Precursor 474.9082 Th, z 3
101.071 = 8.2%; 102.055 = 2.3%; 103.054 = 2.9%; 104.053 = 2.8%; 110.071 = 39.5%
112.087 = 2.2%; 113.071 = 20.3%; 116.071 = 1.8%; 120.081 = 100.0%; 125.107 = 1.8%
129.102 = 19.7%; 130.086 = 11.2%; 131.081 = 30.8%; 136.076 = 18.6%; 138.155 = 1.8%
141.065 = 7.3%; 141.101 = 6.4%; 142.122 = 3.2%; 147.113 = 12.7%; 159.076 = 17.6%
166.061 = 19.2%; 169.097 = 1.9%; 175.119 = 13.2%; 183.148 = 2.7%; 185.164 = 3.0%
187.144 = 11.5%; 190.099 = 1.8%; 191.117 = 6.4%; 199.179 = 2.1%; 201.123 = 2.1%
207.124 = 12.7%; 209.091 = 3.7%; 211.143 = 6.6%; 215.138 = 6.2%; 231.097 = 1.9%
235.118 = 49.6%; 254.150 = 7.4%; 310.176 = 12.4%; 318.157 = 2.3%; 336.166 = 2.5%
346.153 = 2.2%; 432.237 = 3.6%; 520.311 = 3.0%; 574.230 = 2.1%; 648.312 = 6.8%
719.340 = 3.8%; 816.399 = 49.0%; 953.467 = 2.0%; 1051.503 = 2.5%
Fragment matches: 175.119 -> y1 +R, 432.237 -> y3 +WA, 648.312 -> y5 +SQ(deam), 719.340 -> y6 +A, 816.399 -> y7 +P, 953.467 -> y8 +H, 159.076 -> b2 +GT, 141.065 -> b2-H2O, 254.150 -> b3-H2O, 131.081 -> a2, 318.157 -> internal TPH-H2O, 336.166 -> internal TPH, 110.071 -> H immonium, 112.087 -> R-NH3 immonium
Top candidate: GTLTPHPASQ(deam)WAR
Assignment confidence: very likely
Next best: none in contention
Formula: C63H95N19O19; Calculated mass: 1421.7052 Da; Error: -1.7 ppm; Share of listed intensity explained: 34%; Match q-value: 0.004; Measured neutral mass: 1421.703 Da; Residues whose order the peaks leave open: G1-T2, L3-P5, S9-Q10, W11-A12

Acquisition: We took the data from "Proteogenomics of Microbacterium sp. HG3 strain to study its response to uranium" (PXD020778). Material from Microbacterium sp. was analysed. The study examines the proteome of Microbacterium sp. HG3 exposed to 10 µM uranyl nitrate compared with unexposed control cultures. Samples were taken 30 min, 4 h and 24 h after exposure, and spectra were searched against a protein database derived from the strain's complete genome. The sample: strain: HG3. Digest: trypsin. Source instrument: Q Exactive HF.